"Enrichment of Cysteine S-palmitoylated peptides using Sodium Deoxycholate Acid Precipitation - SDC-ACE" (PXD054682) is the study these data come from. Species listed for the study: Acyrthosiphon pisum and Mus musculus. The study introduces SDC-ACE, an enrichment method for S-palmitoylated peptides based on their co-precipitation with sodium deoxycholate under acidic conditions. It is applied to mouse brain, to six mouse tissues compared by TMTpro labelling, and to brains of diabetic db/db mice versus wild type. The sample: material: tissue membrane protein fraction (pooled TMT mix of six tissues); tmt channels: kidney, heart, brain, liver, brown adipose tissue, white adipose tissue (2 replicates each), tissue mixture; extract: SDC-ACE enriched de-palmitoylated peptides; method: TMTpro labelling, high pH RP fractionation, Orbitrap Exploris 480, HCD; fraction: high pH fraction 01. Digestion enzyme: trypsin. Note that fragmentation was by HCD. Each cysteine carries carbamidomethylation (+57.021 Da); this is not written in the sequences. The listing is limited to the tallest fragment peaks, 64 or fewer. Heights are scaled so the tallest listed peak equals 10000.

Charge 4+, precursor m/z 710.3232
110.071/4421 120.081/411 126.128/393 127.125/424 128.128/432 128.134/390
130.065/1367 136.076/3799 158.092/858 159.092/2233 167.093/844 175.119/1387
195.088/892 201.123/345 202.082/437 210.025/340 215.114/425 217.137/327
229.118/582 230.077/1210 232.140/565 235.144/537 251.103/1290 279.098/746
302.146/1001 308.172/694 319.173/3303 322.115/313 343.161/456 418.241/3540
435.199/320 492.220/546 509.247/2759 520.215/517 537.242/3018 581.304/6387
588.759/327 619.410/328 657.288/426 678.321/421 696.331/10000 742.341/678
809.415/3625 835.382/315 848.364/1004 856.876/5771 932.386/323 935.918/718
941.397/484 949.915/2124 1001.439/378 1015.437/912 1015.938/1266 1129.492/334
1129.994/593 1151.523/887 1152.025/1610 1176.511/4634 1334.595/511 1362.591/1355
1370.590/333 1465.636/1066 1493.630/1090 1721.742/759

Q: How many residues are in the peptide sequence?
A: 24 residues long.

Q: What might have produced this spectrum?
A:
#1 NDLGHPFCENLRSGDWMIDYVSGR (prob. 99%)

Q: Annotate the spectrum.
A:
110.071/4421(imm. H) 120.081/411(imm. F) 126.128/393(?) 127.125/424(?) 128.128/432(?) 128.134/390(?)
130.065/1367(?) 136.076/3799(imm. Y) 158.092/858(y1-NH3+) 159.092/2233(imm. W) 167.093/844(GH-CO internal) 175.119/1387(y1+)
195.088/892(GH internal) 201.123/345(DL-CO internal) 202.082/437(a2+) 210.025/340(?) 215.114/425(y2-NH3+) 217.137/327(?)
229.118/582(DL internal) 230.077/1210(b2+) 232.140/565(y2+) 235.144/537(?) 251.103/1290(DY-CO internal) 279.098/746(DY internal)
302.146/1001(y3-NH3+) 308.172/694(LGH internal) 319.173/3303(y3+) 322.115/313(?) 343.161/456(b3+) 418.241/3540(y4+)
435.199/320(?) 492.220/546(?) 509.247/2759(a5+) 520.215/517(b5-NH3+) 537.242/3018(b5+) 581.304/6387(y5+)
588.759/327(?) 619.410/328(?) 657.288/426(?) 678.321/421(y6-H2O+) 696.331/10000(y6+) 742.341/678(?)
809.415/3625(y7+) 835.382/315(?) 848.364/1004(b15-NH3++) 856.876/5771(b15++) 932.386/323(?) 935.918/718(?)
941.397/484(b8+) 949.915/2124(b16++) 1001.439/378(?) 1015.437/912(b17++) 1015.938/1266(b17++ M+1) 1129.492/334(b19++)
1129.994/593(b19++ M+1) 1151.523/887(y19++) 1152.025/1610(y19++ M+1) 1176.511/4634(?) 1334.595/511(?) 1362.591/1355(?)
1370.590/333(?) 1465.636/1066(?) 1493.630/1090(?) 1721.742/759(?)

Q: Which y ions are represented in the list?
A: y1, y2, y3, y4, y5, y6, y7 and y19.